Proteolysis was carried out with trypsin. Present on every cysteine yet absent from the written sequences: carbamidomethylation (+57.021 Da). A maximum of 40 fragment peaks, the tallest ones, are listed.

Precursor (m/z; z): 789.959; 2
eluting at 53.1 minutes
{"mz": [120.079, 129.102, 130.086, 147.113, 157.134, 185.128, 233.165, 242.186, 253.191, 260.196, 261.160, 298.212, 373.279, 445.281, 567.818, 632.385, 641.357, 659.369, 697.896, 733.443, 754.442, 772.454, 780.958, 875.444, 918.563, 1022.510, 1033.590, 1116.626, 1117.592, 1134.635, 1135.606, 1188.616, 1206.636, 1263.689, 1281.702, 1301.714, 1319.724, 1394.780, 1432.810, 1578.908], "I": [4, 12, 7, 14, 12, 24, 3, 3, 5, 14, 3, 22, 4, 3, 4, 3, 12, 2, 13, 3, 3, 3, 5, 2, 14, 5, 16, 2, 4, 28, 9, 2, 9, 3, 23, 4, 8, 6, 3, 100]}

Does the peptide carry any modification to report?
The answer is no.

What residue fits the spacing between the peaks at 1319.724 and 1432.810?
Delta = 113.086; match: leucine or isoleucine (L/I) (residue mass 113.084).

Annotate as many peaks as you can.
147.113 -> y1+, 260.196 -> y2+, 373.279 -> y3+, 733.443 -> y7+, 918.563 -> y9+, 1033.590 -> y10+, 1134.635 -> y11+, 567.818 -> y11++, 1281.702 -> y12+, 641.357 -> y12++, 1394.780 -> y13+, 697.896 -> y13++, 754.442 -> y14++, 185.128 -> b2+, 298.212 -> b3+, 445.281 -> b4+, 1135.606 -> b11+, 1206.636 -> b12+, 1319.724 -> b13+, 1432.810 -> b14+, 129.102 -> y1-H2O+, 130.086 -> y1-NH3+, 242.186 -> y2-H2O+, 772.454 -> y8-H2O+, 1116.626 -> y11-H2O+, 1263.689 -> y12-H2O+, 1117.592 -> b11-H2O+, 1188.616 -> b12-H2O+, 1301.714 -> b13-H2O+, 157.134 -> a2+, 780.958 -> p-H2O++, 1578.908 -> p+, 233.165 -> int LF-CO, 261.160 -> int LF, 120.079 -> imm F

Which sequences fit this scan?
ALLFTDKGTTSALLK
Match probability: 0.99
Also possible: -

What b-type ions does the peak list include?
b2, b3, b4, b11, b12, b13 and b14.

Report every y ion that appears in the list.
y1, y2, y3, y7, y9, y10, y11, y12, y13 and y14.

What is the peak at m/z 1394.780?
m/z 1394.780: y13+, the last 13 residues (LFTDKGTTSALLK), charge 1+.